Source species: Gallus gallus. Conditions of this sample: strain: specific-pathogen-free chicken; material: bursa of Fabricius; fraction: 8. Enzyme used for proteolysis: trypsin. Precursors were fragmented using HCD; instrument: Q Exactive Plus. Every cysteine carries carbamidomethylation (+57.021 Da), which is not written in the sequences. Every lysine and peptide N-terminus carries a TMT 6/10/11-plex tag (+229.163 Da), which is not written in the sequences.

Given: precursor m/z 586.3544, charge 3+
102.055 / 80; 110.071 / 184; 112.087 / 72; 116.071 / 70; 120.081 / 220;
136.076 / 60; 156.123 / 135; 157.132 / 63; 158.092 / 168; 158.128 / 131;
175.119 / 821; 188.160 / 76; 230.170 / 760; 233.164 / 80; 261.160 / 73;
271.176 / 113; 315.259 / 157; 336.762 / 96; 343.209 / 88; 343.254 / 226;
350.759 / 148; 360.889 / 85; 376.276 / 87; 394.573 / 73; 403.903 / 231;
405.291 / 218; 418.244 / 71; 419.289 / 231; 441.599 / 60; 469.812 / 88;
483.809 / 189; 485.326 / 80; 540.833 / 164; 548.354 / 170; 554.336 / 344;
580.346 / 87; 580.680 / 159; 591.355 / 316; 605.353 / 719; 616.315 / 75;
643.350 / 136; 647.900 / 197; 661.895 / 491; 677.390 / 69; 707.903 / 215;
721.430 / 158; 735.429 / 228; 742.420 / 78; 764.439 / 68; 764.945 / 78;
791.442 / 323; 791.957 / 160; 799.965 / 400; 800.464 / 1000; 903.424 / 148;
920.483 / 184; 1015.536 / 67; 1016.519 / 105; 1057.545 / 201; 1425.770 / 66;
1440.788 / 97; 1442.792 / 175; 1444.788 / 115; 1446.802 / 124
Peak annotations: {"y1": 175.119, "y4": 548.354, "y6": 791.442, "y7": 920.483, "y8": 1057.545, "y9^2+": 707.903, "b1": 343.254, "b2^2+": 350.759, "b3^2+": 419.289, "b4^2+": 483.809, "b5^2+": 540.833, "b6^2+": 605.353, "b7^2+": 661.895, "b8^2+": 735.429, "y1-NH3": 158.092, "y2-NH3": 271.176, "y3-NH3": 418.244, "a1": 315.259, "p-H2O^3+": 580.346, "p-NH3^3+": 580.680, "internal-LF-CO": 233.164, "internal-LF": 261.160, "Imm-E": 102.055, "Imm-H": 110.071, "Imm-R-NH3": 112.087, "Imm-F": 120.081, "tag ion": 230.170}
ID: LKHENELFLR (99%)
Intensity explained: 54% | Bonds covered: 9 of 9 | Residues the ladder does not order: none